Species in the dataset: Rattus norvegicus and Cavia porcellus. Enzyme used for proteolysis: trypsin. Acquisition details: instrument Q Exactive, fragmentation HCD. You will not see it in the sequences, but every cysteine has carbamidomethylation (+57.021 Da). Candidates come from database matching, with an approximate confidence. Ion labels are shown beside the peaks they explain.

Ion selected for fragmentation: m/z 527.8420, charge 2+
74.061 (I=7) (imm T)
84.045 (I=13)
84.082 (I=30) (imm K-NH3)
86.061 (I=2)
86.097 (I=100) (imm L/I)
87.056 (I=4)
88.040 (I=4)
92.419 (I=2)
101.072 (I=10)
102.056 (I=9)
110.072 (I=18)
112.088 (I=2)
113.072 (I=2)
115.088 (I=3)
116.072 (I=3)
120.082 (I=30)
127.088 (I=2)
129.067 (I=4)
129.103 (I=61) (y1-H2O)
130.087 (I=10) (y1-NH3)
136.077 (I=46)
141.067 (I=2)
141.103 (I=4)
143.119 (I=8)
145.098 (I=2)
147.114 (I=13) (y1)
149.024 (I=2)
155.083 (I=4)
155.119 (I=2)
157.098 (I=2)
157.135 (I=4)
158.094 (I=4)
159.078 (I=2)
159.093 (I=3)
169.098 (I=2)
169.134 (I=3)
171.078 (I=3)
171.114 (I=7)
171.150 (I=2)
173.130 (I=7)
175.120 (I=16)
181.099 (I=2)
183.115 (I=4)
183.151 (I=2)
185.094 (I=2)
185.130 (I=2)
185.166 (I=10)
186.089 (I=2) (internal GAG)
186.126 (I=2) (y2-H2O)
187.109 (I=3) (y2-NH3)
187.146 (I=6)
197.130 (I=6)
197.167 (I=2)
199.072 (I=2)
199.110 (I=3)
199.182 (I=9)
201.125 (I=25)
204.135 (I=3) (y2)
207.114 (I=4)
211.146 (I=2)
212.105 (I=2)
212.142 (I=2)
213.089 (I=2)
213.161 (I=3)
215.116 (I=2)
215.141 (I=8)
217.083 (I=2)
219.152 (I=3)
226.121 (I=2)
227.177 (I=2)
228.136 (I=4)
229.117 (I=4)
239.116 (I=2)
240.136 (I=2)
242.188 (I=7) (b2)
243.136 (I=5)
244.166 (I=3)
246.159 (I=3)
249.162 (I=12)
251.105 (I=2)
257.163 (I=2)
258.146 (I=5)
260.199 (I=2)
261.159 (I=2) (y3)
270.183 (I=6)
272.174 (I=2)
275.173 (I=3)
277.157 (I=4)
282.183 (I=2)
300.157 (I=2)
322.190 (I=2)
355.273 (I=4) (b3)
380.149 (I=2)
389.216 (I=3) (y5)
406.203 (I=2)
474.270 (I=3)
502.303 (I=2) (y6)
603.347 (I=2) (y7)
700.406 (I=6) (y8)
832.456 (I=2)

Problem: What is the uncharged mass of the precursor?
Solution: Result 1053.669 Da; calc: (m/z − 1.00728) × 2.

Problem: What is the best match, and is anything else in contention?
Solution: LKLPTLGAGGK
Confidence in the match: confident, 99%

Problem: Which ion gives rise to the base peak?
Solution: Identity of m/z 86.097: imm L/I - the immonium ion of leucine or isoleucine.

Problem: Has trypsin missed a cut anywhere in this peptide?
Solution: Yes: after K2 (1 in all).

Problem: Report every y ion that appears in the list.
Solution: y1, y2, y3, y5, y6, y7 and y8.

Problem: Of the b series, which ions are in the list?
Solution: b2 and b3.